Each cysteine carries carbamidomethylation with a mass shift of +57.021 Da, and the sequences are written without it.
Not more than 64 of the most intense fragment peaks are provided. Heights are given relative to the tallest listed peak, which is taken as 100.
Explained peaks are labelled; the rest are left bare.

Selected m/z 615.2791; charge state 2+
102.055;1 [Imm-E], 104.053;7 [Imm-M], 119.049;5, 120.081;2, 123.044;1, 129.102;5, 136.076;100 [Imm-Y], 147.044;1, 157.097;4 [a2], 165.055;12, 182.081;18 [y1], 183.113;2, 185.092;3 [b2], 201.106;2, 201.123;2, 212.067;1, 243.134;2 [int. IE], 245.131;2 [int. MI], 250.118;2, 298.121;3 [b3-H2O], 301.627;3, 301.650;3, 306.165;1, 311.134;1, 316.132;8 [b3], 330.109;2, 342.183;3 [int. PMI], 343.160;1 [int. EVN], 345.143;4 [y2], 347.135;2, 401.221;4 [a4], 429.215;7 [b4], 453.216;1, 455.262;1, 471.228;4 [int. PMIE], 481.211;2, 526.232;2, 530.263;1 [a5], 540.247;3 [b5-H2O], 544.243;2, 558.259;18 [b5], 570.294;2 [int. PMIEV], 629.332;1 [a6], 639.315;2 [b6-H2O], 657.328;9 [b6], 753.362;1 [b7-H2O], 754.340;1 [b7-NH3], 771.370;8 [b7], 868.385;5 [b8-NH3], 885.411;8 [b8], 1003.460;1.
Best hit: SPMIEVNNYY [99%]
Chemical formula: C55H80N12O18S
Theoretical neutral mass: 1228.5434 Da
Matched intensity: 81%
Bonds covered: 8 of 9
Precursor neutral mass: 1228.544 Da
Peptide ends: one end was not made by the enzyme

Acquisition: Biological source: Xenopus laevis. Recorded for this sample: material: calvaria bone (frontoparietal); time: stage NF60 (metamorphic tadpole). Enzymatic digestion was performed using trypsin. The peptides were measured on Q Exactive HF-X. Note that fragments of known charge are reported as if singly charged.